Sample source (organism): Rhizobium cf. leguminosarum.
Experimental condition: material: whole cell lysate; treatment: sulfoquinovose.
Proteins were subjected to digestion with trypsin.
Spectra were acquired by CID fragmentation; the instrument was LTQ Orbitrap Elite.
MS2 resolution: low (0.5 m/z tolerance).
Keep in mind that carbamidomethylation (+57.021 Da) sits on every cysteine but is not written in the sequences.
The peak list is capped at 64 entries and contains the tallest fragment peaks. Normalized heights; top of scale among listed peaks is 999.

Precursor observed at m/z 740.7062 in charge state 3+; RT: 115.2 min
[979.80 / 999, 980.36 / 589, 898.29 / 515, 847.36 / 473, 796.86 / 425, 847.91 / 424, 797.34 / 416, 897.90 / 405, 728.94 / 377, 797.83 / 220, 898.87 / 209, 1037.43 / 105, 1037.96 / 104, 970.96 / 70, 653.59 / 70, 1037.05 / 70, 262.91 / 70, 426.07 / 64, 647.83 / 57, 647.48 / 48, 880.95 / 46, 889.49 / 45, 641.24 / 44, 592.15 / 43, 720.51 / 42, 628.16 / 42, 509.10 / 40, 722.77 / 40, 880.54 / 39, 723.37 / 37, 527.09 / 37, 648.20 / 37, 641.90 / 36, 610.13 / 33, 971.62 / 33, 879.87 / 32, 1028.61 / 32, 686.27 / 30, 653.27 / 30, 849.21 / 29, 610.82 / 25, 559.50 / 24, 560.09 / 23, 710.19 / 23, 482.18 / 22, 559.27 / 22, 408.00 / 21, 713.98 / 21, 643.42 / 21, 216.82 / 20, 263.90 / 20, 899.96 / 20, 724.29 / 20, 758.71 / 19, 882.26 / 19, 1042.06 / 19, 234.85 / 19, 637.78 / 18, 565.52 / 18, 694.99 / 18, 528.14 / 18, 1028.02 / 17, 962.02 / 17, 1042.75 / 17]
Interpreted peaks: b3 at 426.07; b4 at 527.09; b5 at 628.16; b12^2 at 720.51; y14^2 at 796.86; y15^2 at 847.36; b15^2 at 880.95; y16^2 at 898.29; y17^2 at 979.80; y18^2 at 1037.05; b18^2 at 1037.96
First choice: FDYTTPIEETLEALHDVVK [highly likely]
Modified residues: none
Elemental formula: C101H154N22O34
Precursor mass error: -1.4 ppm
Matched intensity: 41%
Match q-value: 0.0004
Precursor neutral mass: 2219.097 Da